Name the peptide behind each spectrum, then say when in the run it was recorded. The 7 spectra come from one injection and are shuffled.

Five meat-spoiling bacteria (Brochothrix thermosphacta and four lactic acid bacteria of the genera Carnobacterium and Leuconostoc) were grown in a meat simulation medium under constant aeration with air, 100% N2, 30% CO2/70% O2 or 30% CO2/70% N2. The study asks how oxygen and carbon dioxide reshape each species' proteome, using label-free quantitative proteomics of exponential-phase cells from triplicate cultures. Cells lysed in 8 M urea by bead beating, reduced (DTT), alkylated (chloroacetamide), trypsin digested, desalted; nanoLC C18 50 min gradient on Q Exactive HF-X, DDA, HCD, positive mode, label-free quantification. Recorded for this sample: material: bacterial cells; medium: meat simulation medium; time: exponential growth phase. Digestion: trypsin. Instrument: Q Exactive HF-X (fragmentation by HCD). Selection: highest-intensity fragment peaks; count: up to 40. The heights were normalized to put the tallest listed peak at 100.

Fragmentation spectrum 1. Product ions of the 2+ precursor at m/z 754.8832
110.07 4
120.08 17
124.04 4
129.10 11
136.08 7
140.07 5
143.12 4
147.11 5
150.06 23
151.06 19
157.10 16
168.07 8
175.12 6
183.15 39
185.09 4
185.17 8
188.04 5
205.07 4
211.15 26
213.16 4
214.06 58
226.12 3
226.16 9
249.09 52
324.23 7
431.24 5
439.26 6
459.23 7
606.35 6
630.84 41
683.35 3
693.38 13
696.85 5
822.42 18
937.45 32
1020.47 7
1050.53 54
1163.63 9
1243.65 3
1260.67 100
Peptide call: TM(ox)PILDESGNLFR (prob. 0.99)
Marked peaks: 175.12: y1 | 606.35: y5 | 693.38: y6 | 822.42: y7 | 937.45: y8 | 1050.53: y9 | 1163.63: y10 | 1260.67: y11 | 630.84: y11++ | 249.09: b2 | 459.23: b4 | 1243.65: y11-NH3 | 185.09: b2-CH4SO | 431.24: a4 | 183.15: PI-CO internal | 211.15: PI internal | 324.23: PIL internal | 439.26: PILD internal | 120.08: immonium F
RT (min): 52.5

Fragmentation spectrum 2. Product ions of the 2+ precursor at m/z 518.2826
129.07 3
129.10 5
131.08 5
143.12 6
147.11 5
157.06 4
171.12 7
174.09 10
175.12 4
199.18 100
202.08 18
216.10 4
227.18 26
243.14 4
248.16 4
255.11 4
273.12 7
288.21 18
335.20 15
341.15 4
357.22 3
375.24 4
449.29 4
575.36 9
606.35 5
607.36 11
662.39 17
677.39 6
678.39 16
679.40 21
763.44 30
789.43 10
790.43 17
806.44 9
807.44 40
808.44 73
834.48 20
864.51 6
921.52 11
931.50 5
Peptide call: NSATSSLLSR (prob. 0.99)
Marked peaks: 175.12: y1 | 375.24: y3 | 575.36: y5 | 662.39: y6 | 763.44: y7 | 834.48: y8 | 202.08: b2 | 273.12: b3 | 255.11: b3-H2O | 174.09: a2
RT (min): 36.5

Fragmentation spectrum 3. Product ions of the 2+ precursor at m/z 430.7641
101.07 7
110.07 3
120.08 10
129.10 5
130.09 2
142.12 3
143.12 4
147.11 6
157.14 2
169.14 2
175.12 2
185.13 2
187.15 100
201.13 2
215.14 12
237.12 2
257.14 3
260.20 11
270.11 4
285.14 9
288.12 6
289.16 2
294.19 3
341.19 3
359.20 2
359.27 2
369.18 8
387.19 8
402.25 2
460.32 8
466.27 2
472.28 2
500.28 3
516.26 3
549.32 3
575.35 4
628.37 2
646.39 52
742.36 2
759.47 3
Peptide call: TIADTVLK (prob. 0.99)
Marked peaks: 147.11: y1 | 260.20: y2 | 359.27: y3 | 460.32: y4 | 575.35: y5 | 646.39: y6 | 759.47: y7 | 215.14: b2 | 129.10: y1-H2O | 130.09: y1-NH3 | 187.15: a2 | 157.14: IA-CO internal | 185.13: IA internal | 201.13: TV internal | 270.11: ADT-H2O internal | 288.12: ADT internal | 387.19: ADTV internal
RT (min): 41.5

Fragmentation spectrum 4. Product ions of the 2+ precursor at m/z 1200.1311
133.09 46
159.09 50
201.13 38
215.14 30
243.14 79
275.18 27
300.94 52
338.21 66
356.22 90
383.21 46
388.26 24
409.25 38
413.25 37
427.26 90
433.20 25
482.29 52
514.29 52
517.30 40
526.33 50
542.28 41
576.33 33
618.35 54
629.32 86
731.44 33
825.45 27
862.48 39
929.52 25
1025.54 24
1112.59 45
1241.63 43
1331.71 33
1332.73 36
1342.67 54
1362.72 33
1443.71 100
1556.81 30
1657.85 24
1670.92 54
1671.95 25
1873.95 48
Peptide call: ELLAVTDTLTTESYMLTEIQK (prob. 0.99)
Marked peaks: 275.18: y2 | 388.26: y3 | 517.30: y4 | 618.35: y5 | 731.44: y6 | 862.48: y7 | 1025.54: y8 | 1112.59: y9 | 1241.63: y10 | 1342.67: y11 | 1443.71: y12 | 1556.81: y13 | 1657.85: y14 | 1873.95: y16 | 243.14: b2 | 356.22: b3 | 427.26: b4 | 526.33: b5 | 338.21: b3-H2O | 409.25: b4-H2O | 825.45: b8-H2O | 215.14: a2 | 201.13: VT internal
RT (min): 64.1

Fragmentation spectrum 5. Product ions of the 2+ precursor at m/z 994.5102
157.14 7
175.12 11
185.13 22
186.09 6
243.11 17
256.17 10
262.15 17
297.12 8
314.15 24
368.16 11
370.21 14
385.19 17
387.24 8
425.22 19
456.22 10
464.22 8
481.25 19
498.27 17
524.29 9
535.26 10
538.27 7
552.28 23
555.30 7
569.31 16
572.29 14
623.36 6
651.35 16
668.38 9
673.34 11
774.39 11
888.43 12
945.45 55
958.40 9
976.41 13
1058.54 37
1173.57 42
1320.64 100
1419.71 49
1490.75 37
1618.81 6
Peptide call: LAANQAVFDLGNTTFYSR (prob. 0.99)
Marked peaks: 175.12: y1 | 262.15: y2 | 425.22: y3 | 572.29: y4 | 673.34: y5 | 774.39: y6 | 888.43: y7 | 945.45: y8 | 1058.54: y9 | 1173.57: y10 | 1320.64: y11 | 1419.71: y12 | 1490.75: y13 | 1618.81: y14 | 185.13: b2 | 256.17: b3 | 370.21: b4 | 498.27: b5 | 569.31: b6 | 668.38: b7 | 481.25: b5-NH3 | 552.28: b6-NH3 | 651.35: b7-NH3 | 157.14: a2 | 186.09: AN internal | 243.11: NQ internal | 314.15: ANQ internal | 385.19: AANQ internal | 464.22: NTTF internal
RT (min): 56.0

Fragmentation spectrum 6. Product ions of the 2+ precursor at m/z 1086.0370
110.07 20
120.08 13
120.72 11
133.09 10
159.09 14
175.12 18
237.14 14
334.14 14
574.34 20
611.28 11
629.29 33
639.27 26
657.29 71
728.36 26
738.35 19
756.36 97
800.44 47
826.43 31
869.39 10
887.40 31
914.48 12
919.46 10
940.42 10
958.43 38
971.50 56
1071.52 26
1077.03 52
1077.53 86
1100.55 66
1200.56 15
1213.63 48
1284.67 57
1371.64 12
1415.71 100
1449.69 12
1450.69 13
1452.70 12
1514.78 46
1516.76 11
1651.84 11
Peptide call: EGFWHVMAIEGNPESAQLR (prob. 0.99)
Marked peaks: 175.12: y1 | 574.34: y5 | 800.44: y7 | 914.48: y8 | 971.50: y9 | 1100.55: y10 | 1213.63: y11 | 1284.67: y12 | 1415.71: y13 | 1514.78: y14 | 1651.84: y15 | 826.43: y15++ | 919.46: y16++ | 334.14: b3 | 657.29: b5 | 756.36: b6 | 887.40: b7 | 958.43: b8 | 1071.52: b9 | 1200.56: b10 | 629.29: b11++ | 1371.64: b12 | 639.27: b5-H2O | 738.35: b6-H2O | 869.39: b7-H2O | 940.42: b8-H2O | 728.36: a6 | 1077.03: prec-H2O++ | 1077.53: prec-NH3++ | 237.14: HV internal | 110.07: immonium H | 120.08: immonium F | 159.09: immonium W
RT (min): 53.9

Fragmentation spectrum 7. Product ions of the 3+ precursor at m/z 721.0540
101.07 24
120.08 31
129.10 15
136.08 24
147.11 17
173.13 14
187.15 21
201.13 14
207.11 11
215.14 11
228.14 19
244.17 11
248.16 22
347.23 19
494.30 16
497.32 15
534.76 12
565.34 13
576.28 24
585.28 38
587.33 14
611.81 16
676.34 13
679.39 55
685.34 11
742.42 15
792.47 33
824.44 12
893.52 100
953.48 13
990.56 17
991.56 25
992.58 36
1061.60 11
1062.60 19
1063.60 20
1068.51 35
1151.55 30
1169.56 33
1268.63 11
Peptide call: INLRPDDEDTVTLNAFVTK (prob. 0.99)
Marked peaks: 147.11: y1 | 248.16: y2 | 347.23: y3 | 494.30: y4 | 565.34: y5 | 679.39: y6 | 792.47: y7 | 893.52: y8 | 228.14: b2 | 497.32: b4 | 824.44: b7 | 953.48: b8 | 1068.51: b9 | 534.76: b9++ | 1169.56: b10 | 585.28: b10++ | 1268.63: b11 | 685.34: b12++ | 129.10: y1-H2O | 1151.55: b10-H2O | 576.28: b10-H2O++ | 676.34: b12-H2O++ | 173.13: TV-CO internal | 187.15: TL-CO internal | 201.13: TV internal | 215.14: TL internal | 120.08: immonium F
RT (min): 52.5